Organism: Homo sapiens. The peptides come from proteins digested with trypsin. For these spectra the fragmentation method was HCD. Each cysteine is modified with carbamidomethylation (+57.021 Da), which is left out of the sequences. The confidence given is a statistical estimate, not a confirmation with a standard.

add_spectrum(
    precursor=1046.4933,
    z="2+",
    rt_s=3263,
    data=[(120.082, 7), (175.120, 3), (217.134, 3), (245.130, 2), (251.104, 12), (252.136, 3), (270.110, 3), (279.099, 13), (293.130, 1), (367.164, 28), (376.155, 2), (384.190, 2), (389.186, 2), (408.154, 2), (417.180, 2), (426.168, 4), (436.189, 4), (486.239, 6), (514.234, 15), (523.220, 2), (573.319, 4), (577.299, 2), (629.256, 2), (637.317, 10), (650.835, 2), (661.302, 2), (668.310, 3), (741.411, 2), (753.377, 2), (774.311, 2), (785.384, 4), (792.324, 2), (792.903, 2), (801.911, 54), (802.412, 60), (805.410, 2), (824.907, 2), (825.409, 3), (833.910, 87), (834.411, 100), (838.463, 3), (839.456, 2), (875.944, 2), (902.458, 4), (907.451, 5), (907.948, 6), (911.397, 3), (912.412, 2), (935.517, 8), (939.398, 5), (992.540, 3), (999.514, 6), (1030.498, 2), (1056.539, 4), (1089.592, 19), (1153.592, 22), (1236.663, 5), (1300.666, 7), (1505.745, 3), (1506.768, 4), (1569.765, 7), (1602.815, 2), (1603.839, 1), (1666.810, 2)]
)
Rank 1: DYFPPGDFPGPPPAPFAM[Oxidation]R
Confidence: 99%
Also possible: none in contention
Mods: oxidation on M18 | Formula: C100H134N22O26S | Theoretical neutral mass: 2090.9560 Da | Matched intensity: 92% | Cleavages seen: 11 of 18 | Organism: Homo sapiens | Neutral mass: 2090.972 Da | Stretches of unproven order: D1-Y2, P5-D7, P13-A14, P15-M18
Annotation: y1 at 175.12; y5 at 637.32; y7 at 805.41; y8 at 902.46; y9 at 999.51; y10 at 1056.54; y11 at 1153.59; y11^2 at 577.30; y12 at 1300.67; y12^2 at 650.84; y15 at 1569.77; y15^2 at 785.38; y16 at 1666.81; y16^2 at 833.91; y17^2 at 907.45; b2 at 279.10; b3 at 426.17; b4 at 523.22; b7 at 792.32; b8 at 939.40; y5-64 at 573.32; y7-64 at 741.41; y8-64 at 838.46; y9-64 at 935.52; y10-64 at 992.54; y11-64 at 1089.59; y12-64 at 1236.66; y16-64 at 1602.82; y16-64^2 at 801.91; y16-18^2 at 824.91; y16-17^2 at 825.41; b3-18 at 408.15; b7-18 at 774.31; a2 at 251.10; a8 at 911.40; internal PPG at 252.14; internal PGD at 270.11; internal PPGD at 367.16; internal PGDF at 417.18; internal PPGDF at 514.23; F immonium at 120.08; y16-64^2 M+1 at 802.41; y16^2 M+1 at 834.41; y17^2 M+1 at 907.95